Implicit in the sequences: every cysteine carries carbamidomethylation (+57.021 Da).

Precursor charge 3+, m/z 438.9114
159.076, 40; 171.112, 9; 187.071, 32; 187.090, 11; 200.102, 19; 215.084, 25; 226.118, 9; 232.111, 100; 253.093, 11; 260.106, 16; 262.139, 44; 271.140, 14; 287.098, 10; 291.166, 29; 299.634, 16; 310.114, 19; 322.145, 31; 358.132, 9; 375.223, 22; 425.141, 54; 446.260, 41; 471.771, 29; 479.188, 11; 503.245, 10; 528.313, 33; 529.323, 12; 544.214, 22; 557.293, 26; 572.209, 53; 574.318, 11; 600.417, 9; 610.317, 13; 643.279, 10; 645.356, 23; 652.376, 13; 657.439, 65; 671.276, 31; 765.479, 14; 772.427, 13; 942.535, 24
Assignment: CVLGLIRPDSGK 90%
Molecular formula: C56H99N17O17S
Mass error: -0.1 ppm
Matched intensity: 30%
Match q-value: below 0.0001
Source protein: ABC transporter, ATP-binding protein (SPO2672, Q5LQ24)
Location: 46-57
Precursor neutral mass: 1313.712 Da
Stretches of unproven order: C1-V2, G4-L5, I6-R7, P8-D9, S10-K12
Annotation: [(232.111, "a2"), (260.106, "b2"), (291.166, "y3"), (446.260, "b8-H2O²⁺"), (471.771, "y9²⁺"), (503.245, "y5"), (528.313, "y10²⁺"), (772.427, "y7"), (942.535, "y9")]
Probably mixed in: DGHDFVAQALDK (3+), giving y2 262.139, b3 310.114, y3 375.223, b4 425.141, b5 572.209, y5 574.318, y6 645.356, b6 671.276

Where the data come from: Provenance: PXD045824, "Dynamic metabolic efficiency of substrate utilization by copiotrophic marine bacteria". The study covers Alteromonas macleodii and Ruegeria pomeroyi DSS-3. Sample conditions: strain: DSS-3; material: cells; medium: acetate. Protease: trypsin. Spectra were acquired on Orbitrap Fusion.